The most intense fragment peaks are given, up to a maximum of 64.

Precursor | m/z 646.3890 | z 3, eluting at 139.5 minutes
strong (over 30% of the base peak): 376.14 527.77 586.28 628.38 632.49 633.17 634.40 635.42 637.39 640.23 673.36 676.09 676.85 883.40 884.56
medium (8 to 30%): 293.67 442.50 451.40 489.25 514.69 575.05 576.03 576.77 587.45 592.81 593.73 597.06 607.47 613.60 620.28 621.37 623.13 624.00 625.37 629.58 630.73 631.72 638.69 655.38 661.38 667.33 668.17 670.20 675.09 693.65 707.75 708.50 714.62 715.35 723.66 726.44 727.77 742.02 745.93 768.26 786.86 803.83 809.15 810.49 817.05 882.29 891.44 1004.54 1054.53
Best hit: [TMT6plex]-TPLENVPGNLSPIK[TMT6plex]
Assignment confidence: 99%
Lower-ranked matches: none found
Theoretical neutral mass: 1936.1399 Da
Cleavages seen: 7 of 13
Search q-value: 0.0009
Precursor neutral mass: 1936.145 Da
Matched peaks: 376.14 y(1), 489.25 y(2), 586.28 y(3), 673.36 y(4), 1054.53 y(8), 527.77 y(8)^2+, 803.83 y(13)^2+, 670.20 b(4), 883.40 b(6), 633.17 b(10)^2+, 676.85 b(11)^2+, 655.38 y(4)-H2O, 640.23 precursor-H2O^3+, 587.45 y(3) 13C, 884.56 b(6) 13C

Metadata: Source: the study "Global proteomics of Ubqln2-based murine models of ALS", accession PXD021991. Organisms in this study: Homo sapiens and Mus musculus. Sample conditions: material: hippocampus; tmt channels: Ubqln2 knockout and wild type littermates mixed; method: TMT10-plex SPS-MS3, Orbitrap Fusion; fraction: 11. The proteins were cleaved with trypsin. Fragmented using CID. The fragment scans are low resolution (about ±0.5 m/z).